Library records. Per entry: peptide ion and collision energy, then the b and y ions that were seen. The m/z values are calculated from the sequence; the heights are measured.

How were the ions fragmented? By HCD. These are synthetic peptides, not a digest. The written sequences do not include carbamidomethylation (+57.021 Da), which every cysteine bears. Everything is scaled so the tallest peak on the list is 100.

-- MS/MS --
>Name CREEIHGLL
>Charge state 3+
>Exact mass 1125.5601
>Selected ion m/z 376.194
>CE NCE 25
132.102,14 [y1]
159.073,1 [b2 2+]
223.594,1 [b3 2+]
245.186,1 [y2]
288.116,1 [b4 2+]
413.187,33 [b6 2+]
439.266,1 [y4]
441.698,100 [b7 2+]
446.182,1 [b3]
483.772,1 [y8 2+]
498.240,14 [b8 2+]
552.350,1 [y5]
575.224,5 [b4]
688.308,13 [b5]
825.367,1 [b6]
882.389,3 [b7]

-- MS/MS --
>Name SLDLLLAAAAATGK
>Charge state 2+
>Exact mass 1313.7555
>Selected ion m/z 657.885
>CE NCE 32
147.113,2 [y1]
201.123,34 [b2]
204.134,9 [y2]
305.182,22 [y3]
316.150,100 [b3]
376.219,19 [y4]
429.234,43 [b4]
447.256,20 [y5]
518.293,25 [y6]
542.318,21 [b5]
589.330,44 [y7]
614.369,1 [y13 2+]
655.403,4 [b6]
660.367,82 [y8]
726.440,3 [b7]
773.452,96 [y9]
797.477,2 [b8]
868.514,3 [b9]
886.536,39 [y10]
939.551,1 [b10]
999.620,9 [y11]
1114.647,18 [y12]

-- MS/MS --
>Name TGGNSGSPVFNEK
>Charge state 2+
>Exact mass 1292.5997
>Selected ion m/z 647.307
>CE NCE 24
147.113,19 [y1]
159.076,19 [b2]
216.098,15 [b3]
276.155,12 [y2]
330.141,27 [b4]
390.198,27 [y3]
417.173,20 [b5]
537.267,42 [y4]
539.762,8 [y10 2+]
561.226,16 [b7]
568.273,16 [y11 2+]
733.388,100 [y6]
820.420,32 [y7]
877.441,54 [y8]
904.416,10 [b10]
964.473,33 [y9]
1135.538,8 [y11]

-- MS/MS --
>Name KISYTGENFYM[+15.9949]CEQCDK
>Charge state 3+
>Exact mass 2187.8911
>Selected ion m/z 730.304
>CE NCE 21
147.113,16 [y1]
262.140,22 [y2]
329.218,13 [b3]
420.155,21 [y6 2+]
422.170,51 [y3]
492.282,19 [b4]
493.672,48 [y7 2+]
520.756,29 [b9 2+]
550.229,36 [y4]
575.204,63 [y8 2+]
602.288,17 [b10 2+]
648.738,24 [y9 2+]
675.805,26 [b11 2+]
679.272,30 [y5]
779.393,23 [b7]
839.302,96 [y6]
893.436,62 [b8]
986.338,100 [y7]
1040.505,69 [b9]
1149.401,39 [y8]
1203.568,23 [b10]

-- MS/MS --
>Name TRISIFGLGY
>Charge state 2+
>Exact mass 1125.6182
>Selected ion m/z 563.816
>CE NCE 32
182.081,65 [y1]
239.103,80 [y2]
258.156,3 [b2]
352.187,4 [y3]
371.240,2 [b3]
388.227,3 [b7 2+]
409.208,2 [y4]
458.272,4 [b4]
473.279,1 [b9 2+]
556.277,3 [y5]
571.356,19 [b5]
718.425,22 [b6]
775.446,100 [b7]
888.530,68 [b8]
945.552,48 [b9]

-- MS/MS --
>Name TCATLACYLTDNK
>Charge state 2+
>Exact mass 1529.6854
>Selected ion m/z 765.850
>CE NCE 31
147.113,10 [y1]
261.156,29 [y2]
262.086,89 [b2]
333.123,45 [b3]
376.183,20 [y3]
434.170,20 [b4]
477.230,51 [y4]
547.254,3 [b5]
590.314,27 [y5]
753.378,28 [y6]
913.408,54 [y7]
984.445,100 [y8]
1097.530,55 [y9]
1198.577,59 [y10]
1269.614,78 [y11]

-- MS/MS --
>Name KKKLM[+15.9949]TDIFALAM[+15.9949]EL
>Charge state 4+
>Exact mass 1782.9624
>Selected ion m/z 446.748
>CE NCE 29
129.102,22 [b2 2+]
132.102,28 [y1]
408.180,11 [y3]
431.247,25 [b7 2+]
479.217,7 [y4]
487.789,100 [b8 2+]
561.323,45 [b9 2+]
592.301,6 [y5]
596.842,50 [b10 2+]
653.384,25 [b11 2+]
663.338,5 [y6]
688.902,17 [b12 2+]
762.420,8 [b13 2+]
974.570,4 [b8]

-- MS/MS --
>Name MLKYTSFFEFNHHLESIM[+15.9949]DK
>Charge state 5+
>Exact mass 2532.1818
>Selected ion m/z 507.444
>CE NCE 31
147.113,34 [y1]
245.132,11 [b2]
262.140,20 [y2]
373.227,6 [b3]
409.175,65 [y3]
462.887,14 [y11 3+]
494.742,14 [y8 2+]
505.901,9 [y12 3+]
522.259,18 [y4]
536.290,9 [b4]
554.924,62 [y13 3+]
563.271,42 [y9 2+]
599.292,7 [b14 3+]
603.947,27 [y14 3+]
609.291,75 [y5]
620.293,44 [y10 2+]
632.958,15 [y15 3+]
666.640,12 [y16 3+]
693.827,82 [y11 2+]
720.995,10 [y17 3+]
724.370,12 [b6]
738.334,32 [y6]
758.348,100 [y12 2+]
763.693,8 [y18 3+]
831.883,72 [y13 2+]
851.418,22 [y7]
871.438,12 [b7]
905.417,11 [y14 2+]
948.933,27 [y15 2+]
988.477,19 [y8]
999.457,10 [y16 2+]

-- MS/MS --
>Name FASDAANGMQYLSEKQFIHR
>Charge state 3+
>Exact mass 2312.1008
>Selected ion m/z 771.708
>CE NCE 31
175.119,72 [y1]
219.113,95 [b2]
306.145,25 [b3]
312.178,34 [y2]
421.172,12 [b4]
425.262,11 [y3]
492.209,10 [b5]
572.330,29 [y4]
660.857,7 [y10 2+]
700.389,26 [y5]
790.406,14 [y12 2+]
818.917,72 [y13 2+]
828.484,25 [y6]
875.938,85 [y14 2+]
911.457,93 [y15 2+]
946.975,53 [y16 2+]
957.526,11 [y7]
1004.489,36 [y17 2+]
1044.558,54 [y8]
1048.005,100 [y18 2+]
1083.523,13 [y19 2+]
1157.643,30 [y9]
1448.765,12 [y11]

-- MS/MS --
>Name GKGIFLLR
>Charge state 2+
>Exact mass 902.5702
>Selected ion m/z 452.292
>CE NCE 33
175.119,15 [y1]
186.124,30 [b2]
243.145,6 [b3]
288.203,4 [y2]
356.229,5 [b4]
401.287,8 [y3]
423.782,9 [y7 2+]
503.298,1 [b5]
548.355,38 [y4]
661.440,11 [y5]
718.461,100 [y6]

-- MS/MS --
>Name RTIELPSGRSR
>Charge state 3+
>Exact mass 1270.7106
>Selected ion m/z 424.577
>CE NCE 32
175.119,10 [y1]
209.630,1 [y3 2+]
238.140,3 [y4 2+]
250.645,2 [b4 2+]
258.156,2 [b2]
262.151,4 [y2]
281.656,1 [y5 2+]
330.183,32 [y6 2+]
371.240,21 [b3]
386.725,59 [y7 2+]
399.229,1 [b7 2+]
418.252,1 [y3]
451.246,8 [y8 2+]
475.274,3 [y4]
500.283,100 [b4]
505.791,4 [b9 2+]
507.788,18 [y9 2+]
549.307,8 [b10 2+]
558.312,51 [y10 2+]
562.306,10 [y5]
613.367,31 [b5]
659.358,19 [y6]
772.442,2 [y7]
797.452,1 [b7]
854.473,1 [b8]
901.485,1 [y8]
1014.569,1 [y9]